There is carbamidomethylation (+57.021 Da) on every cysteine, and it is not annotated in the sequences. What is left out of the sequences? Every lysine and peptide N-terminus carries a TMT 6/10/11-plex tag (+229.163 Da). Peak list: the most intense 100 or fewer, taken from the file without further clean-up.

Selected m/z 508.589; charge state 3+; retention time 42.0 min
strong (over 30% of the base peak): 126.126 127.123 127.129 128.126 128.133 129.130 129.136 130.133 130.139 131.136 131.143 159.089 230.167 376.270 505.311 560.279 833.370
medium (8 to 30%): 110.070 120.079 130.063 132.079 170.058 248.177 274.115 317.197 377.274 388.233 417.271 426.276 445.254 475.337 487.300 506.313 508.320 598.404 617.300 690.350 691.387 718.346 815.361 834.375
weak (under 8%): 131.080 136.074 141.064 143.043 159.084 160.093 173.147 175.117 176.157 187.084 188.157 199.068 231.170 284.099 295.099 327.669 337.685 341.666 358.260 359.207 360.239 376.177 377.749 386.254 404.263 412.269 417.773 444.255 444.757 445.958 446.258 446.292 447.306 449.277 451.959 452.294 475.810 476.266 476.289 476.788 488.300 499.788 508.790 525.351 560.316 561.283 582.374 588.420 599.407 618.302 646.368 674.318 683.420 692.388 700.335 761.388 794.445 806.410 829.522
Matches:
* SAGDGTDWEK - very strong
PTMs: only the fixed ones
Cleavages seen: 9 of 9
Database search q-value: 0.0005
Protein: Striatin (Strn, O55106)
Measured neutral mass: 1522.745 Da
Stretches of unproven order: none
Matched peaks:
tag reporter	126.126
tag reporter	127.123
tag reporter	127.129
tag reporter	128.126
tag reporter	128.133
tag reporter	129.130
tag reporter	129.136
tag reporter	130.133
tag reporter	130.139
tag reporter	131.136
tag reporter	131.143
immonium W	159.089
immonium W+i	160.093
tag ion	230.167
tag ion+i	231.170
b1	317.197
y3-17(2+)	337.685
y1-18	358.260
a2	360.239
y1	376.270
y1+i	377.274
b2	388.233
b3	445.254
b3+i	446.258
y2-18	487.300
y2-18+i	488.300
y2	505.311
y2+i	506.313
b4	560.279
b4+i	561.283
b5	617.300
b5+i	618.302
a6	690.350
y3	691.387
y3+i	692.388
b6-18	700.335
b6	718.346
y4	806.410
b7-18	815.361
b7	833.370
b7+i	834.375

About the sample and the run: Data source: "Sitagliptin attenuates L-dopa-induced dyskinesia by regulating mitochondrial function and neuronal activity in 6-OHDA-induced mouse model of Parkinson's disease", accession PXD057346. In terms of species, the sample is from Mus musculus. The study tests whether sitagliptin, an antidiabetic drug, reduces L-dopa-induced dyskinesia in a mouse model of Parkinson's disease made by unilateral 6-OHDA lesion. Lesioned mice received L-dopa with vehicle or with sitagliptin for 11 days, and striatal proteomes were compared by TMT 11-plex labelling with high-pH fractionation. Sample conditions: run type: fraction series; material: striatum; mixed conditions: vehicle + L-dopa and sitagliptin + L-dopa; fraction: fraction 01. The digest was prepared with trypsin. The instrument was Orbitrap Exploris 240, and the fragmentation method was HCD.